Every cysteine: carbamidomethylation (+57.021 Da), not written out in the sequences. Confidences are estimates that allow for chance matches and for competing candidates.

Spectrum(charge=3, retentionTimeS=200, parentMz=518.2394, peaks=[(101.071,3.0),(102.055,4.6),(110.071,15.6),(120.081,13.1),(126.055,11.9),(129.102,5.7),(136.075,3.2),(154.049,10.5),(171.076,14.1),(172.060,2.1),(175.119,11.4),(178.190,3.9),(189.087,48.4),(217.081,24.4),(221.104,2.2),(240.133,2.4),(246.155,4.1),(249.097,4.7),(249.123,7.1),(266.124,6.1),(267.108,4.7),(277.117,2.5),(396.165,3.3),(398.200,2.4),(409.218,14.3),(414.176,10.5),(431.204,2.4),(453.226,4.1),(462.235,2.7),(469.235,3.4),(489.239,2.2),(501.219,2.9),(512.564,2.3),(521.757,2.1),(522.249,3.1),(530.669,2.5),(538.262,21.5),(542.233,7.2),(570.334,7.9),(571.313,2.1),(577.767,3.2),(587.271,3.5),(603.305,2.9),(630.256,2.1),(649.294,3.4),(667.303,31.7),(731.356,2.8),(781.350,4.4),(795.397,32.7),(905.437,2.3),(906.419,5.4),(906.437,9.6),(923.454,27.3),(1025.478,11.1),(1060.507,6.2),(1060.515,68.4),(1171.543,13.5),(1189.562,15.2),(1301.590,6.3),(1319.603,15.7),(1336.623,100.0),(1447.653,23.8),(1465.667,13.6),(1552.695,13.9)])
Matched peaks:
mz,ion
175.119,y1
246.155,y2
409.218,y3
538.262,y4
667.303,y5
795.397,y6
398.200,y6(2+)
923.454,y7
462.235,y7(2+)
1060.515,y8
1189.562,y9
1336.623,y10
1465.667,y11
217.081,b2
630.256,b5
649.294,y5-H2O
905.437,y7-H2O
906.437,y7-NH3
453.226,y7-H2O(2+)
521.757,y8-H2O(2+)
522.249,y8-NH3(2+)
1171.543,y9-H2O
1319.603,y10-NH3
1447.653,y11-H2O
189.087,a2
512.564,precursor-NH3(3+)
1552.695,precursor
249.097,EH-H2O internal
249.123,EF-CO internal
266.124,HQ internal
267.108,EH internal
277.117,EF internal
396.165,FEH-H2O internal
414.176,FEH internal
542.233,FEHQ internal
101.071,imm. Q
102.055,imm. E
110.071,imm. H
120.081,imm. F
136.075,imm. Y
Best candidate: SEFEHQKEEYAR
Match confidence: 99%
Other candidates: none
Mods: none
Monoisotopic mass: 1551.6954 Da
Intensity explained: 83%
Backbone bonds with an ion: 11 of 11
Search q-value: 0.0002
Precursor neutral mass: 1551.696 Da
Order taken from the database: none

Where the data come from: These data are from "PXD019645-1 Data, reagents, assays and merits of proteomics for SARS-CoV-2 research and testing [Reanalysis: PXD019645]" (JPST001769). Digestion: trypsin. Recorded on Orbitrap Fusion Lumos.